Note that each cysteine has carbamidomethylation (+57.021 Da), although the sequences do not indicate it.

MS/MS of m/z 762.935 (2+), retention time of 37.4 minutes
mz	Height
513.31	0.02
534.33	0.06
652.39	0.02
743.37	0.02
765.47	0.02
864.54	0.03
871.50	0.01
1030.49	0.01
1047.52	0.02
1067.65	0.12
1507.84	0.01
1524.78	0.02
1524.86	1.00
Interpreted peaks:
513.31 → y4
534.33 → y8++
652.39 → y5-NH3
743.37 → b6
765.47 → y6-NH3
864.54 → y7-NH3
1067.65 → y8
1524.86 → parent
Candidate peptides:
* TLQDWVIRPQLR | 0.90
Modified residues: none
Bonds covered: 3 of 11
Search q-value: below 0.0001
Organism: Caulobacter vibrioides

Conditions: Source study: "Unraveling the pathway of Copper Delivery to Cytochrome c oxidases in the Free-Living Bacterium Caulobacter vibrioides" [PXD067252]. Sample organism: Caulobacter vibrioides NA1000. The sample: strain: NA1000; material: whole cells. The protease here was trypsin. Source instrument: timsTOF Pro.